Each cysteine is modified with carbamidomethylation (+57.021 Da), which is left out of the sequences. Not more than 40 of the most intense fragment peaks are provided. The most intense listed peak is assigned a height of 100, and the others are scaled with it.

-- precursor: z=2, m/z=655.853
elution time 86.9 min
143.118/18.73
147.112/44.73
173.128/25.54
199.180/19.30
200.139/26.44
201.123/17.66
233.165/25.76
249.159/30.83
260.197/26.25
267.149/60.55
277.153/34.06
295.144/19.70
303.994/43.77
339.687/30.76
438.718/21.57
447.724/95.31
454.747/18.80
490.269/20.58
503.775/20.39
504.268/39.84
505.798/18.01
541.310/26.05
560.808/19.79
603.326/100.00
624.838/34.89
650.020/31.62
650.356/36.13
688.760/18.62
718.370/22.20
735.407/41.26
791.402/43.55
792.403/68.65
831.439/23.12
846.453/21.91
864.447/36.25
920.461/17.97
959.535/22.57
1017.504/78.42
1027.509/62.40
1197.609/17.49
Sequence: LGIYEWTSTLK
Match confidence: 99%
Alternative assignments: n/a
Formula: C62H95N13O18; Theoretical neutral mass: 1309.6918 Da; Explained intensity: 19%; Source protein: Alpha-galactosidase (GLA, E1B725); Residues: 399-409; Species: Bos taurus
Assignments: y8 = 1027.509, y1 = 147.112, y6 = 735.407, y7 = 864.447, y2 = 260.197, y6-NH3 = 718.370, a2 = 143.118, y10 = 1197.609

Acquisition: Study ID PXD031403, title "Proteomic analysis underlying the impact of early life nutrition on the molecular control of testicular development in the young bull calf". Sample organism: Bos taurus. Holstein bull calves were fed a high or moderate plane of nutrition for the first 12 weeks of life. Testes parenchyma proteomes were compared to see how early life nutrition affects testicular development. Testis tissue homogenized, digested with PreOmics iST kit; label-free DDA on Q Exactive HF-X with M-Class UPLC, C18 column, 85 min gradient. Sample conditions: material: testes parenchyma. Proteolytic enzyme: trypsin. Peptides were fragmented with HCD.